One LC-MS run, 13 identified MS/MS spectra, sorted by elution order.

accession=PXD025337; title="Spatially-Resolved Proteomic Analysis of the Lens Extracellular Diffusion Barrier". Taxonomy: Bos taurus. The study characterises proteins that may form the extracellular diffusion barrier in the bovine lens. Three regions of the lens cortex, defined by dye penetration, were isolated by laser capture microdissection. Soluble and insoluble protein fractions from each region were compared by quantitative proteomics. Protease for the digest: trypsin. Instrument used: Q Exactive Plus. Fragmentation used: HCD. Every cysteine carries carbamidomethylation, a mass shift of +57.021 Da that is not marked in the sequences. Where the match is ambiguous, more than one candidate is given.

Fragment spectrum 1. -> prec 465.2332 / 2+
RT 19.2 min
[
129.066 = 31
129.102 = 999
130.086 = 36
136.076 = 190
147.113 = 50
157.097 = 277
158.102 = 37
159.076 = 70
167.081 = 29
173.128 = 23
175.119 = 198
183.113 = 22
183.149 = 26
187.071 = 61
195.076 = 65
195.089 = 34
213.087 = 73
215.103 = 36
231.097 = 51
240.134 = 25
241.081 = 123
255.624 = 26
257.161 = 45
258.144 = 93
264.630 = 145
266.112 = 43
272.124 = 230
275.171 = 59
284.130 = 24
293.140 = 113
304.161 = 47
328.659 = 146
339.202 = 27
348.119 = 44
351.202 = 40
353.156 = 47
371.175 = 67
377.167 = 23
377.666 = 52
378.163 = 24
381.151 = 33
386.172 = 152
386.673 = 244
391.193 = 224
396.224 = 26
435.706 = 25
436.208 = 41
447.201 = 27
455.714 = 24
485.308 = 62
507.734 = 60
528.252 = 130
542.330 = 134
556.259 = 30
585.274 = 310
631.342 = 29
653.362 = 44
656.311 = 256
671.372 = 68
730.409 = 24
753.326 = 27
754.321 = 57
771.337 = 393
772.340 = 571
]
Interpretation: EEEGPLQK
Certainty: 90%
Other possibilities: none in contention
Molecular formula: C39H64N10O16; Organism: Bos taurus
Ions assigned: y1-H2O 129.10 | y1-NH3 130.09 | y1 147.11 | a2 231.10 | b2-H2O 241.08 | y2-H2O 257.16 | y2-NH3 258.14 | y2 275.17 | y4 485.31 | y5 542.33 | y6-H2O 653.36 | y6 671.37

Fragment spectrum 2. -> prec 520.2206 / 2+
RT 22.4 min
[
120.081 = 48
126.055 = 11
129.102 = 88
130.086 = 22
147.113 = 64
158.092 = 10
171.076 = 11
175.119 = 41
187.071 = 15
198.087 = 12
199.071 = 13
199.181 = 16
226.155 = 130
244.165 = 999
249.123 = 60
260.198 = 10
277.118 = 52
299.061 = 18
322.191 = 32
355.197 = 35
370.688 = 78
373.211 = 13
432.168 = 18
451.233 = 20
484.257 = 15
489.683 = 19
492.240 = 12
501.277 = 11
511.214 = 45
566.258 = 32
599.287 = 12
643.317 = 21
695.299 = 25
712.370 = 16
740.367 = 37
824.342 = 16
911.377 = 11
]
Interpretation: QSEEDEFR
Certainty: 90%
Other possibilities: none in contention
Molecular formula: C42H62N12O19; Organism: Bos taurus
Ions assigned: immonium F 120.08 | y1-NH3 158.09 | y1 175.12 | b2-H2O 198.09 | b2-NH3 199.07 | y2 322.19 | y3 451.23 | p-H2O++ 511.21 | y4 566.26 | y5 695.30 | y6 824.34 | y7 911.38

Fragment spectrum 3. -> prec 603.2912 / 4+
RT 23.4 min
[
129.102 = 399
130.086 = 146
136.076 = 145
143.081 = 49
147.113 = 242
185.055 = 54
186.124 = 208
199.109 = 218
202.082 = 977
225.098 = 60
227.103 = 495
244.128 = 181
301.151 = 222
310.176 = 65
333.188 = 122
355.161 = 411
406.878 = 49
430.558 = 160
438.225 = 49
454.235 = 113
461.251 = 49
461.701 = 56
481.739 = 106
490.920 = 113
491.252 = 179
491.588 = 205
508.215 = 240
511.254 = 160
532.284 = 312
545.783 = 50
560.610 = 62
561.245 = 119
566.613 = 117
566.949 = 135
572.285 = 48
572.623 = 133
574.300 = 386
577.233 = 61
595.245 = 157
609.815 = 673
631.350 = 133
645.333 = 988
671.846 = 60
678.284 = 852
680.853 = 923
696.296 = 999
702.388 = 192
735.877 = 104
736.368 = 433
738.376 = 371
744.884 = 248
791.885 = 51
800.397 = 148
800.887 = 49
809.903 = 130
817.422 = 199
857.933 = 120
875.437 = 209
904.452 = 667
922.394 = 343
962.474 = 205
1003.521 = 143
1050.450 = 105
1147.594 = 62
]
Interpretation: [Acetyl]-AEQHSTPEQAAAGKSHGGLGGSYK
Certainty: 99%
Other possibilities: none in contention
Molecular formula: C101H156N32O37; Organism: Bos taurus
Ions assigned: y1-H2O 129.10 | y1-NH3 130.09 | immonium Y 136.08 | int(AA) 143.08 | y1 147.11 | int(GK) 186.12 | y3++ 199.11 | int(GGS) 202.08 | int(HS) 225.10 | int(PE) 227.10 | y2 310.18 | int(PEQ) 355.16 | y13+++ 406.88 | y14+++ 430.56 | y9++ 438.23 | y4 454.24 | b8++ 461.70 | y10++ 481.74 | b4 508.22 | y5 511.25 | y11++ 545.78 | b10++ 561.25 | y18+++ 572.29 | y12++ 574.30 | b5-H2O 577.23 | b5 595.25 | y13++ 609.82 | y14++ 645.33 | y15-H2O++ 671.85 | b6-H2O 678.28 | y15++ 680.85 | b6 696.30 | y16-H2O++ 735.88 | y16-NH3++ 736.37 | y8 738.38 | y16++ 744.88 | y17-H2O++ 800.40 | y17-NH3++ 800.89 | y18++ 857.93 | y9 875.44 | b8 922.39 | y10 962.47 | b9 1050.45 | y12 1147.59

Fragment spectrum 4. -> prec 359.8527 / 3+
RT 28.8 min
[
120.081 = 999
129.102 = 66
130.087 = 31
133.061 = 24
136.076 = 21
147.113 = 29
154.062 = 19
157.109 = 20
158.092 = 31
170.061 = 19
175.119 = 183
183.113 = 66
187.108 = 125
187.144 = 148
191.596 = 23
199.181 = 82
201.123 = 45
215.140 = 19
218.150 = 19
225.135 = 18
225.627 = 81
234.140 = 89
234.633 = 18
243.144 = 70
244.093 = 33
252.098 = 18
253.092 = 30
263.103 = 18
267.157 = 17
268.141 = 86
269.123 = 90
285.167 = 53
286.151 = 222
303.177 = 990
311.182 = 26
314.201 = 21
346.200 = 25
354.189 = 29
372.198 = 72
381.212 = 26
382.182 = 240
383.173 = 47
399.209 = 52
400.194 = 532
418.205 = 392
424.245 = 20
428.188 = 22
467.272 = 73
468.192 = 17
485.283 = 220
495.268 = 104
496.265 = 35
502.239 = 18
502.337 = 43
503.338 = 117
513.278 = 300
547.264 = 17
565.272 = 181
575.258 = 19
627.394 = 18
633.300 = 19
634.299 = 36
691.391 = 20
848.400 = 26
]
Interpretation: ERNIFDQR
Certainty: 99%
Other possibilities: none in contention
Molecular formula: C45H72N16O15; Organism: Bos taurus
Ions assigned: immonium F 120.08 | y1-H2O 157.11 | y1-NH3 158.09 | y1 175.12 | b3-H2O++ 191.60 | int(DQ) 244.09 | int(FD) 263.10 | b2-H2O 268.14 | b2-NH3 269.12 | y2-H2O 285.17 | b2 286.15 | y2 303.18 | a3 372.20 | b3-H2O 382.18 | b3 400.19 | y3 418.21 | a4 485.28 | b4-H2O 495.27 | b4 513.28 | y4-H2O 547.26 | y4 565.27

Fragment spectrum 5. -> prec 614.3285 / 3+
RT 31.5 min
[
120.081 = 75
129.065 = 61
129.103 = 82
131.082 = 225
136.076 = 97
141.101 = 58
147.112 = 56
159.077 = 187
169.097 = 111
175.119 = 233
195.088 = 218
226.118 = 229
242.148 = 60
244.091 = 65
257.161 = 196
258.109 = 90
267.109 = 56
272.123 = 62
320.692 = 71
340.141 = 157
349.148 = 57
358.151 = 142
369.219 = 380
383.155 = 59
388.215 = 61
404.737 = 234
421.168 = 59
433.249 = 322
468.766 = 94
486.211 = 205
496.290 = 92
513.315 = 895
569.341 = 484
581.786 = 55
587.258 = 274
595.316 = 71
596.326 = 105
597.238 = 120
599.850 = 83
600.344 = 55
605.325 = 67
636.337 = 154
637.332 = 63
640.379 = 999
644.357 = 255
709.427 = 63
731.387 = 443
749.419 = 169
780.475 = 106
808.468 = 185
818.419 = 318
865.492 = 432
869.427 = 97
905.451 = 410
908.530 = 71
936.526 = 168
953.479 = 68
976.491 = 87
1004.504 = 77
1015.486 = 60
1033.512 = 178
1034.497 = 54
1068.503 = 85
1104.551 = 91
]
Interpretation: RVVVDAPAGASSSMPLQR
Certainty: 99%
Other possibilities: none in contention
Molecular formula: C77H133N25O25S
Ions assigned: b2-NH3++ 120.08 | int(AG) 129.07 | int(AS-CO) 131.08 | int(AP-CO) 141.10 | int(AS) 159.08 | int(AP) 169.10 | y1 175.12 | int(PAG) 226.12 | int(LQ) 242.15 | y4++ 257.16 | b6++ 320.69 | b7++ 369.22 | b8++ 404.74 | b9++ 433.25 | b10++ 468.77 | y4-NH3 496.29 | y4 513.32 | b5 569.34 | b6 640.38 | y5 644.36 | y6 731.39 | a8 780.48 | b8 808.47 | y7 818.42 | b9 865.49 | y8 905.45 | a10 908.53 | b10 936.53 | y9 976.49 | y10 1033.51 | y11 1104.55

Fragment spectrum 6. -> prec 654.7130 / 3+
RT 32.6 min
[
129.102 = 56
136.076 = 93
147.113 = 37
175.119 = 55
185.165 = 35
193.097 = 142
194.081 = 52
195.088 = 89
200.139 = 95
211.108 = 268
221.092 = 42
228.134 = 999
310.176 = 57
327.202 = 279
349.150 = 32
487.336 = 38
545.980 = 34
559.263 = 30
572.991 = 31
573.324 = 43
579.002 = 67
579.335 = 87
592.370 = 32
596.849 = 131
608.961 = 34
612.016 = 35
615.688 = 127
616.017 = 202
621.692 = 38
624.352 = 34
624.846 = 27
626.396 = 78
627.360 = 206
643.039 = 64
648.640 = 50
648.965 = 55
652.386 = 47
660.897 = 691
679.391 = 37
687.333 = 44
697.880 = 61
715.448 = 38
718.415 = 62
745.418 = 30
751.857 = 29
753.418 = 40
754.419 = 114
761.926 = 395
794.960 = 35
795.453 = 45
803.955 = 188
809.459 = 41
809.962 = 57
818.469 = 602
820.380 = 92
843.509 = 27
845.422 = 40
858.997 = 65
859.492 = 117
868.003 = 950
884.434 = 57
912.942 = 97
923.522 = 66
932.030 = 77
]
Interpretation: VQVLSDHRLAQVELARK
Certainty: 99%
Other possibilities: none in contention
Molecular formula: C85H148N28O25; Organism: Bos taurus
Ions assigned: y1-H2O 129.10 | y1 147.11 | a2 200.14 | b2-NH3 211.11 | b2 228.13 | b3-NH3 310.18 | b3 327.20 | y4 487.34 | y14+++ 545.98 | y15+++ 579.00 | y15+++ isotope 579.34 | y10++ 592.37 | y16+++ 621.69 | b11++ 624.35 | y11-NH3++ 652.39 | y11++ 660.90 | y6 715.45 | y12++ 718.42 | y13-NH3++ 753.42 | y13++ 761.93 | y14-H2O++ 809.46 | y14-NH3++ 809.96 | y14++ 818.47 | y7 843.51 | y15-H2O++ 859.00 | y15-NH3++ 859.49 | y15++ 868.00 | y16-NH3++ 923.52 | y16++ 932.03

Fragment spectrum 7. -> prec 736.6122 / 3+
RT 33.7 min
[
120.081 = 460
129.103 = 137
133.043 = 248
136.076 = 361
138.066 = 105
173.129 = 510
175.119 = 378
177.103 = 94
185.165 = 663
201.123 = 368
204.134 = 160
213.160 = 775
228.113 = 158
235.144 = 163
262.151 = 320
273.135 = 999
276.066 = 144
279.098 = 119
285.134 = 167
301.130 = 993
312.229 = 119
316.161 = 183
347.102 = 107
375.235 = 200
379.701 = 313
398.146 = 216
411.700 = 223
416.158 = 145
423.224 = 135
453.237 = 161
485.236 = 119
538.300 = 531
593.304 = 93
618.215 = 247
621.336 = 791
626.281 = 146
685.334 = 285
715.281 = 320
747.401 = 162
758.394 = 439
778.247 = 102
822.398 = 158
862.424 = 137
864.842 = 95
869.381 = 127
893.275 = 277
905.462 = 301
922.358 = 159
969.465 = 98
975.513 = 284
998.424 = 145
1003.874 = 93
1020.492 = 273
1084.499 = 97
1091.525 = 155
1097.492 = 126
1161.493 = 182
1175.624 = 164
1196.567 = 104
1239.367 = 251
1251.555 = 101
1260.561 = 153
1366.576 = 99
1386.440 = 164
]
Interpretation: HYDSDCDCADFHM[Oxidation]YLSR
Certainty: 99%
Other possibilities: none in contention
Molecular formula: C91H126N26O33S3; Organism: Bos taurus
Ions assigned: immonium F 120.08 | immonium C(cam) 133.04 | immonium Y 136.08 | int(LS-CO) 173.13 | y1 175.12 | int(LS) 201.12 | y2 262.15 | a2 273.14 | int(DC) 276.07 | int(YD) 279.10 | int(FH) 285.13 | b2 301.13 | int(DCA) 347.10 | y3 375.24 | y6-CH4SO++ 379.70 | b3-H2O 398.15 | y6++ 411.70 | b3 416.16 | y7-CH4SO++ 453.24 | y7++ 485.24 | y4 538.30 | b5 618.22 | y5-CH4SO 621.34 | y5 685.33 | p-CH4SO+++ 715.28 | y6-CH4SO 758.39 | b6 778.25 | y6 822.40 | b7 893.28 | y7-CH4SO 905.46 | y7 969.47 | y8-CH4SO 1020.49 | y8 1084.50 | y9-CH4SO 1091.53 | b10 1239.37 | y10-CH4SO 1251.56 | b11 1386.44
Further peaks fit a co-eluting peptide: VIVYEM[Oxidation]ENFQGK [z=2] - y2 204.13 | b2 213.16 | b3 312.23 | y5 593.30 | y7 869.38 | y8 998.42 | y9 1161.49 | y10 1260.56

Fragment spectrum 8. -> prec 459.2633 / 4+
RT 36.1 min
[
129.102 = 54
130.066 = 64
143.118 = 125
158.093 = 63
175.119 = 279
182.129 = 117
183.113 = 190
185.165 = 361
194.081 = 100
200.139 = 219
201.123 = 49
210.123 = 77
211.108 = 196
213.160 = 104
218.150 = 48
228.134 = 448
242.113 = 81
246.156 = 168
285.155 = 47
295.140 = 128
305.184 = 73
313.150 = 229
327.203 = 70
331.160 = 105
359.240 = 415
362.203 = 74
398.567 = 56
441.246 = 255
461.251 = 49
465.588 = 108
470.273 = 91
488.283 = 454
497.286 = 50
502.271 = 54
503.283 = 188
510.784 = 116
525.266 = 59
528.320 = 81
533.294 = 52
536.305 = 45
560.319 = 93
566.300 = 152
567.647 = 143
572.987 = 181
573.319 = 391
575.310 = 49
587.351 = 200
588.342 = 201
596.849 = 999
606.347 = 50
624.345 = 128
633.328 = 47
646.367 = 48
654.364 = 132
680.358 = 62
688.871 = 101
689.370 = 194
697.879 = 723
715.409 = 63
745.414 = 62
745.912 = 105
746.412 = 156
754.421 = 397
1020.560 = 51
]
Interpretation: VQVLSDHRLAQVELAR
Certainty: 99%
Other possibilities: none in contention
Molecular formula: C79H136N26O24; Organism: Bos taurus
Ions assigned: y1-NH3 158.09 | y1 175.12 | int(LS-H2O) 183.11 | int(VL-CO) 185.17 | a2 200.14 | int(LS) 201.12 | b2-H2O 210.12 | b2-NH3 211.11 | int(VL) 213.16 | b2 228.13 | y2 246.16 | b3 327.20 | y3 359.24 | y12+++ 465.59 | y4-H2O 470.27 | y4 488.28 | y13+++ 503.28 | y9++ 528.32 | y14+++ 536.31 | b10++ 560.32 | y5 587.35 | y10-NH3++ 588.34 | y10++ 596.85 | b11++ 624.35 | y11++ 654.36 | y12-H2O++ 688.87 | y12-NH3++ 689.37 | y12++ 697.88 | y6 715.41 | y13-H2O++ 745.41 | y13-NH3++ 745.91 | y13-NH3++ isotope 746.41 | y13++ 754.42

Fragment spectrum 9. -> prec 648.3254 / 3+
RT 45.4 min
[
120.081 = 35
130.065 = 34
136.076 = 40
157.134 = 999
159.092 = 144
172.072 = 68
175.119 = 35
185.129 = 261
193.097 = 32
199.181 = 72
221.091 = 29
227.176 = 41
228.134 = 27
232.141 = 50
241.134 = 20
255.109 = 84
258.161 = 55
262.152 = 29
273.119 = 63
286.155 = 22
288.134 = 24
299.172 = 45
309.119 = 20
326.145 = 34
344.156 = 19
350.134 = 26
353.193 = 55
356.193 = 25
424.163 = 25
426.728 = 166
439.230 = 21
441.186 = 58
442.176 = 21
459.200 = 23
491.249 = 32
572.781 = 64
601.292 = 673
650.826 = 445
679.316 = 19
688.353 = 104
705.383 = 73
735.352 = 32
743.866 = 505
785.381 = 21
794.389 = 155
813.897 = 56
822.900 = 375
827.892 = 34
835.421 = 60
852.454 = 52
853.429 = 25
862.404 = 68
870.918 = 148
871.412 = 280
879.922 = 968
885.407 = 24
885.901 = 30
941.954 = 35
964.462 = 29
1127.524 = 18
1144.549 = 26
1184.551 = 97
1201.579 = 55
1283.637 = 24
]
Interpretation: AINGTWVGYEFPGYRGR
Certainty: 99%
Other possibilities: none in contention
Molecular formula: C90H127N25O24; Organism: Bos taurus
Ions assigned: immonium F 120.08 | immonium Y 136.08 | a2 157.13 | immonium W 159.09 | int(NG) 172.07 | y1 175.12 | b2 185.13 | int(GY-CO) 193.10 | int(GY) 221.09 | int(IN) 228.13 | y2 232.14 | int(NGT-H2O) 255.11 | int(WV-CO) 258.16 | int(NGT) 273.12 | int(WV) 286.16 | int(TW) 288.13 | b3 299.17 | int(GYE) 350.13 | y6++ 353.19 | b4 356.19 | y7++ 426.73 | b5-H2O 439.23 | int(NGTW) 459.20 | y8++ 491.25 | y9++ 572.78 | y10++ 601.29 | y11++ 650.83 | y6-NH3 688.35 | y6 705.38 | y12-NH3++ 735.35 | y12++ 743.87 | y13-H2O++ 785.38 | y13++ 794.39 | y14-H2O++ 813.90 | y14++ 822.90 | y7-NH3 835.42 | y7 852.45 | y15-H2O++ 870.92 | y15-NH3++ 871.41 | y15++ 879.92 | y8-NH3 964.46 | y9-NH3 1127.52 | y9 1144.55 | y10-NH3 1184.55 | y10 1201.58

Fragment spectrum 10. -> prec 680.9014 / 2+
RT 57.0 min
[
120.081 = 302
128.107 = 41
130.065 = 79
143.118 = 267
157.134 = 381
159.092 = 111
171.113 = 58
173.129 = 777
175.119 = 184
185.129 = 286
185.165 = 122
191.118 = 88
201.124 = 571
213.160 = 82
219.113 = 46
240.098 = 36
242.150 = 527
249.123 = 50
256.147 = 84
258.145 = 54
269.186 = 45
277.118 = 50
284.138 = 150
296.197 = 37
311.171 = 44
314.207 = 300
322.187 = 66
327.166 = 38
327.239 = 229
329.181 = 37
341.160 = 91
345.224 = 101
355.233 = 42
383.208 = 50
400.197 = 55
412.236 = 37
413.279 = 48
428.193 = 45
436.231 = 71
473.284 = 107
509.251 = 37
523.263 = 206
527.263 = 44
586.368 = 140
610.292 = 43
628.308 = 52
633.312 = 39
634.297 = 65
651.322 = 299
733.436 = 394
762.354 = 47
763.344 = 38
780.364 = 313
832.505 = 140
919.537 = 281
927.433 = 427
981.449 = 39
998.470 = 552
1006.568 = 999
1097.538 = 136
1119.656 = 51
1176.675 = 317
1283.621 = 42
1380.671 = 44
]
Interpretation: ALGISSVFLQGLR
Certainty: 99%
Other possibilities: none in contention
Molecular formula: C62H105N17O17
Ions assigned: immonium F 120.08 | int(LG-CO) 143.12 | a2 157.13 | int(LG) 171.11 | y1 175.12 | b2 185.13 | b3 242.15 | int(GIS) 258.15 | a4 327.24 | y3 345.22 | b4 355.23 | y4 473.28 | y5 586.37 | y6 733.44 | y7 832.51 | y8 919.54 | y9 1006.57 | y10 1119.66 | y11 1176.68
Further peaks fit a co-eluting peptide: SIIVTSGPWVAFEQSNFR [z=3] - b2 201.12 | b3 314.21 | y2 322.19 | b4 413.28 | y3 436.23 | y4 523.26 | y5 651.32 | y6 780.36 | y7 927.43 | y8 998.47 | y9 1097.54 | y10 1283.62 | y11 1380.67

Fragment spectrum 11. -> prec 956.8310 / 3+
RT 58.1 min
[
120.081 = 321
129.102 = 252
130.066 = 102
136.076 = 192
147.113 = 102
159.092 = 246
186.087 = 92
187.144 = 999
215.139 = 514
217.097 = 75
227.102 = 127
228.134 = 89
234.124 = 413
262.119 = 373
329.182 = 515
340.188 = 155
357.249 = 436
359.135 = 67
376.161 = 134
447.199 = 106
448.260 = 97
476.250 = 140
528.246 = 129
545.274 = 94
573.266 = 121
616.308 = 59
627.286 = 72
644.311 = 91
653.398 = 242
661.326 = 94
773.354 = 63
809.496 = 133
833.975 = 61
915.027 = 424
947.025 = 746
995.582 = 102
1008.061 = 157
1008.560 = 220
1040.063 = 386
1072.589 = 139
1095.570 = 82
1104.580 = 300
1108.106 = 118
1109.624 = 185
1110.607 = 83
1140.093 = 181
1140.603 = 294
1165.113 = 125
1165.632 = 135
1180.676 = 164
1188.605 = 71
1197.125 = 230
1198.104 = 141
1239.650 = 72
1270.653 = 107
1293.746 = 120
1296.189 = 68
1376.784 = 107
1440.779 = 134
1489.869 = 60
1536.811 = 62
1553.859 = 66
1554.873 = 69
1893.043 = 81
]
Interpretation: TLNFNAEGEPELLM[Oxidation]LANWRPAQPLK
Certainty: 99%
Other possibilities: none in contention
Molecular formula: C129H202N34O38S; Organism: Bos taurus
Ions assigned: immonium F 120.08 | y1-H2O 129.10 | y1 147.11 | immonium W 159.09 | int(NA) 186.09 | a2 187.14 | b2 215.14 | int(EP) 227.10 | int(LN) 228.13 | int(NF-CO) 234.12 | int(NF) 262.12 | b3 329.18 | int(PEL) 340.19 | y3 357.25 | int(NFN) 376.16 | int(NFNA) 447.20 | b4 476.25 | b5-NH3 573.27 | b6-NH3 644.31 | y6 653.40 | b6 661.33 | b7-NH3 773.35 | y7 809.50 | y14++ 833.98 | y16-CH4SO++ 915.03 | y16++ 947.03 | y8 995.58 | y18-CH4SO++ 1008.06 | y18-CH4SO++ isotope 1008.56 | y18++ 1040.06 | y19-H2O++ 1095.57 | y19++ 1104.58 | y9 1109.62 | y20++ 1140.09 | y20++ isotope 1140.60 | y21-CH4SO++ 1165.11 | y21-NH3++ 1188.61 | y21++ 1197.13 | y22++ 1270.65 | y11 1293.75 | y12-CH4SO 1376.78 | y12 1440.78 | y13-CH4SO 1489.87 | y13 1553.86 | y13 isotope 1554.87 | y16 1893.04

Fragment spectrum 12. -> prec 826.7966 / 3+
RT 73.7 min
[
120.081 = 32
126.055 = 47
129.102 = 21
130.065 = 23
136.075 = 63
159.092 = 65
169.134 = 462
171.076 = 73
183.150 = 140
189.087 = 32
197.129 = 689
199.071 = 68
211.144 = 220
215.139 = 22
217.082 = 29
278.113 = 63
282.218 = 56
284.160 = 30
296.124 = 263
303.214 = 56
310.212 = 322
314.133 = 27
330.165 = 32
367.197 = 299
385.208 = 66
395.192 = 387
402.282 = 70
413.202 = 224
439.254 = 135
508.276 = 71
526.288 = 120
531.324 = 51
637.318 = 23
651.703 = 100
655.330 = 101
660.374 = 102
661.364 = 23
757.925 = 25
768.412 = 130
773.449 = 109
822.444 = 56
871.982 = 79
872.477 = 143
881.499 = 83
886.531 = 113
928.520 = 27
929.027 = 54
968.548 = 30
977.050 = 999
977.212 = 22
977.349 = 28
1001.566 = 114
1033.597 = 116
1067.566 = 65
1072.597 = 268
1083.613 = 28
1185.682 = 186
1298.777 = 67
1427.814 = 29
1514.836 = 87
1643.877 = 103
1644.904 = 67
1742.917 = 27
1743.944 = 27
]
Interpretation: ESPVIPLVESELLADILEEVRK
Certainty: 99%
Other possibilities: none in contention
Molecular formula: C111H188N26O37; Organism: Bos taurus
Ions assigned: y1-H2O 129.10 | int(PV-CO) 169.13 | int(IP-CO) 183.15 | a2 189.09 | int(PV) 197.13 | b2-H2O 199.07 | int(IP) 211.14 | b2 217.08 | int(SPV) 284.16 | b3-H2O 296.12 | y2 303.21 | int(PVI) 310.21 | b3 314.13 | int(SEL) 330.17 | a4 385.21 | b4-H2O 395.19 | y3 402.28 | b4 413.20 | int(PLVE) 439.25 | b5-H2O 508.28 | b5 526.29 | y4 531.32 | int(PLVESE) 655.33 | y5 660.37 | y13++ 757.93 | y6 773.45 | y14++ 822.44 | y15++ 871.98 | y15++ isotope 872.48 | y7 886.53 | y16++ 928.52 | y16++ isotope 929.03 | y17-NH3++ 968.55 | y17++ 977.05 | y8 1001.57 | y18++ 1033.60 | y9 1072.60 | y10 1185.68 | y11 1298.78 | y12 1427.81 | y13 1514.84 | y14 1643.88

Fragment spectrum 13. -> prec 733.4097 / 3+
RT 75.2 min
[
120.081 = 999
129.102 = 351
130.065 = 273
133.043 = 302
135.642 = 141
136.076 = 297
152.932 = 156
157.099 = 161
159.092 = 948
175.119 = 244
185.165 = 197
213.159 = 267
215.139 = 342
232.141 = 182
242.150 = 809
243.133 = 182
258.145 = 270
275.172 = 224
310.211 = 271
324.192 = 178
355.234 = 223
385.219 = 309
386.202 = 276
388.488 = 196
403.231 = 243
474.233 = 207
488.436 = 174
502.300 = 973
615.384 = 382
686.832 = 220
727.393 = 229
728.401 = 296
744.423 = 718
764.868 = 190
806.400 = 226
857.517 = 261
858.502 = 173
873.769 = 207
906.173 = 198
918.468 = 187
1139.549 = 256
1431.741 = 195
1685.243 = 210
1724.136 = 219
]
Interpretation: LQLVESGLVECLLEIVQQK
Certainty: 99%
Other possibilities: none in contention
Molecular formula: C97H168N24O31S; Organism: Bos taurus
Ions assigned: y1-H2O 129.10 | immonium C(cam) 133.04 | b2 242.15 | y2-NH3 258.15 | y2 275.17 | b3 355.23 | y3-H2O 385.22 | y3-NH3 386.20 | y3 403.23 | y4 502.30 | y5 615.38 | b7 727.39 | y6 744.42 | y7 857.52